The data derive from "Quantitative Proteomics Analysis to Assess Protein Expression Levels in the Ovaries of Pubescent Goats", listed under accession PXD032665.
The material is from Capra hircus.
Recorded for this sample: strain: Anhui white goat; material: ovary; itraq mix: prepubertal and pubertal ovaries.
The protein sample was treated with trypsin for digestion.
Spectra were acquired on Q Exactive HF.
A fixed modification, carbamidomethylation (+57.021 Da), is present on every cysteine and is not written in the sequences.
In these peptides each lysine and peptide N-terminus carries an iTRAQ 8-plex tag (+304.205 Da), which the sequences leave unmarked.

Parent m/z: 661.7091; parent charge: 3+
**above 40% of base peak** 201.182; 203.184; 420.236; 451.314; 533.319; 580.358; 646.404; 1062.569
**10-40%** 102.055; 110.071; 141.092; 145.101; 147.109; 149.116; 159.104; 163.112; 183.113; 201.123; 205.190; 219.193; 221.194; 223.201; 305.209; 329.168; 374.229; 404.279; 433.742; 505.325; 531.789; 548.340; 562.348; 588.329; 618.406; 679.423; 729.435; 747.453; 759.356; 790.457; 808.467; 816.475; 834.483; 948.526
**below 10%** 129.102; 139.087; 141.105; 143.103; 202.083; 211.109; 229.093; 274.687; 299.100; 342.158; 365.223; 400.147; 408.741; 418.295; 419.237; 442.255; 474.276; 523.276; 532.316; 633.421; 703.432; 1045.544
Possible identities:
* DILTSNNIEVEK [99%]
Mods: only the fixed ones
Elemental formula: C72[13C]14H147N21[15N]2O29
Calculated mass: 1982.1145 Da
Precursor error: -4.6 ppm
Cleavages seen: 11 of 11
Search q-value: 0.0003
Order taken from the database: none
Identified fragments: E immonium 102.055 | internal SN 202.083 | internal NN 229.093 | cleaved tag 305.209 | b1 420.236 | y1 451.314 | a2 505.325 | b2 533.319 | y2-H2O 562.348 | y2 580.358 | a3 618.406 | b3 646.404 | y3 679.423 | b4-H2O 729.435 | b4 747.453 | y4-H2O 790.457 | y4 808.467 | b5-H2O 816.475 | b5 834.483 | b6 948.526 | b7-NH3 1045.544 | b7 1062.569